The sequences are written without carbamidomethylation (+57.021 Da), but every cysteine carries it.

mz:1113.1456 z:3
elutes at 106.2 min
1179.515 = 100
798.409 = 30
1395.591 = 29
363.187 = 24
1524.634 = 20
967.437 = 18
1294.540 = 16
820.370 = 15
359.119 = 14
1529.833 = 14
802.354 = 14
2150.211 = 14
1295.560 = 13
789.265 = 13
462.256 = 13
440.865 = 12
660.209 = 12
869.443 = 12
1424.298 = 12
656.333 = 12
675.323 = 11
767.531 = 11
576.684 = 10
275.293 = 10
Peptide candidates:
1. AAAGQSVNVAVNDEADDWETDPDFENDVSEK - 90%
Modified residues: none; Calculated mass: 3336.4178 Da; Mass error: -0.9 ppm; Intensity explained: 68%; Cleavages seen: 10 of 30; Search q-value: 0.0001; Protein: Cortactin (CTTN, A0A671XRS5); Species: Sparus aurata; Measured neutral mass: 3336.415 Da
Explained peaks:
1179.515 = 100 (y10)
798.409 = 30 (b9)
1395.591 = 29 (y12)
363.187 = 24 (y3)
1524.634 = 20 (y13)
967.437 = 18 (y8)
1294.540 = 16 (y11)
820.370 = 15 (y7)
359.119 = 14 (internal-NDE)
1529.833 = 14 (?)
802.354 = 14 (y7-H2O)
2150.211 = 14 (?)
1295.560 = 13 (?)
789.265 = 13 (?)
462.256 = 13 (y4)
440.865 = 12 (?)
660.209 = 12 (?)
869.443 = 12 (b10)
1424.298 = 12 (?)
656.333 = 12 (?)
675.323 = 11 (?)
767.531 = 11 (?)
576.684 = 10 (?)
275.293 = 10 (?)

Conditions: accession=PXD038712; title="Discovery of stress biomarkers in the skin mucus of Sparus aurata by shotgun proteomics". Sample organism: Sparus aurata. Recorded for this sample: material: skin mucus; treatment: hypoxia. Proteins were digested with trypsin. Acquisition was done on Q Exactive.